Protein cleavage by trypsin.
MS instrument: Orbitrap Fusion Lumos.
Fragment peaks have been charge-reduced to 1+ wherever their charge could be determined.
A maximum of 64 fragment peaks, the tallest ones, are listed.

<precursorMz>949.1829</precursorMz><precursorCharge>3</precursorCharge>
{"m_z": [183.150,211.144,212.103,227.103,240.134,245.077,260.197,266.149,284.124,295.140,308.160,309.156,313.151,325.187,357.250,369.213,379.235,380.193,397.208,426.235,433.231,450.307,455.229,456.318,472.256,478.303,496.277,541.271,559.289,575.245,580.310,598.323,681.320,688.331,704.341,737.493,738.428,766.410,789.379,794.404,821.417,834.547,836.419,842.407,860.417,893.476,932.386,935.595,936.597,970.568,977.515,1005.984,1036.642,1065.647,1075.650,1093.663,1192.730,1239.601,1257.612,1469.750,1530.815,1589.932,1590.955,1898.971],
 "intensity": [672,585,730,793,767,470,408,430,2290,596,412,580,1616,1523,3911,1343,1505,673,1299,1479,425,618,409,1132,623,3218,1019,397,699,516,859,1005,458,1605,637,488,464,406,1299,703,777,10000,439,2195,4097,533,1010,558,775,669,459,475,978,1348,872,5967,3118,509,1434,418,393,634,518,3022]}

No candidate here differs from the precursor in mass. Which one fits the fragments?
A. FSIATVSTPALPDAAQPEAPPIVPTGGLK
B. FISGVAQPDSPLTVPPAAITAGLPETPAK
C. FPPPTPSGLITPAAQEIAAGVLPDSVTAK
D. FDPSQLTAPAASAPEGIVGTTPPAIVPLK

Option: D; peptide: FDPSQLTAPAASAPEGIVGTTPPAIVPLK. How many b and y ions does each candidate match? 1 for A, 0 for B, 0 for C and 14 for D.

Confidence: almost certain, 99%
Interpreted peaks:
260.197: y2 +LK
357.250: y3 +P
456.318: y4 +V
737.493: y7 +PAI
834.547: y8 +P
935.595: y9 +T
1036.642: y10 +T
1093.663: y11 +G
1192.730: y12 +V
575.245: b5
688.331: b6 +L
789.379: b7 +T
860.417: b8 +A
1257.612: b13
1075.650: y11-H2O
842.407: b8-H2O
1239.601: b13-H2O
183.150: int(PL-CO)
211.144: int(PL)
227.103: int(PE)
240.134: int(APA)
266.149: int(PPA)
284.124: int(PEG)
295.140: int(PSQ-H2O)
313.151: int(PSQ)
379.235: int(PPAI)
397.208: int(PEGI)
426.235: int(PSQL)
478.303: int(PPAIV)
496.277: int(PEGIV)
598.323: int(PSQLTA)